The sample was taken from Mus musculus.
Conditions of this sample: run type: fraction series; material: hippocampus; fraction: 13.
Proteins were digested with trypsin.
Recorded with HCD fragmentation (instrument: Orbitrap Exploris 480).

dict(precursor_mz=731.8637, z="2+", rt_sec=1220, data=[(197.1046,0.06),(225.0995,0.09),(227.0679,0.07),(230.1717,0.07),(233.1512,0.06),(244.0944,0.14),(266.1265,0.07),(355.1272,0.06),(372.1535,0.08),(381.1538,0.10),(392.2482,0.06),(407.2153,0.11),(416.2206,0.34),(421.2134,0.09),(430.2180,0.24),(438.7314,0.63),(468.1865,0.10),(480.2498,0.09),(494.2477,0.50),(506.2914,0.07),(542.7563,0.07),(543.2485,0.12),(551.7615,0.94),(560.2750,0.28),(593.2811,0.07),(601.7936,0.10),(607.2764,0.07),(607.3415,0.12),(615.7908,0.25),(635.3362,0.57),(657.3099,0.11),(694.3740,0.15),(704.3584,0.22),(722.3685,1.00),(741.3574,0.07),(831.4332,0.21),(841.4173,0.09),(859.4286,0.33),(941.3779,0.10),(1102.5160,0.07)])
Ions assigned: y2 = 233.1512 | y6 = 741.3574 | b1 = 392.2482 | b3 = 506.2914 | b4 = 635.3362 | b5 = 722.3685 | b6 = 859.4286 | b6++ = 430.2180 | b7++ = 494.2477 | b8 = 1102.5160 | b8++ = 551.7615 | b9++ = 615.7908 | b5-H2O = 704.3584 | b6-H2O = 841.4173 | b6-H2O++ = 421.2134 | b8-H2O++ = 542.7563 | b8-NH3++ = 543.2485 | b9-NH3++ = 607.2764 | b10-H2O++ = 657.3099 | a4 = 607.3415 | a5 = 694.3740 | a6 = 831.4332 | int(SH-CO) = 197.1046 | int(SH) = 225.0995 | int(QD) = 244.0944 | int(HQ) = 266.1265 | int(QDQ) = 372.1535 | int(HQD) = 381.1538 | int(SHQD) = 468.1865
Leading candidate: (tmtpro)-SGGESHQDQTL
Est. probability: 0.99
Alternative assignments: none
Modifications: a TMTpro tag on the N-terminus
Elemental formula: C53[13C]7H96N16[15N]2O24
Explained intensity: 76%
Bond coverage: 8 of 10
Observed mass: 1461.713 Da
Order not fixed by the main ion series: T10-L11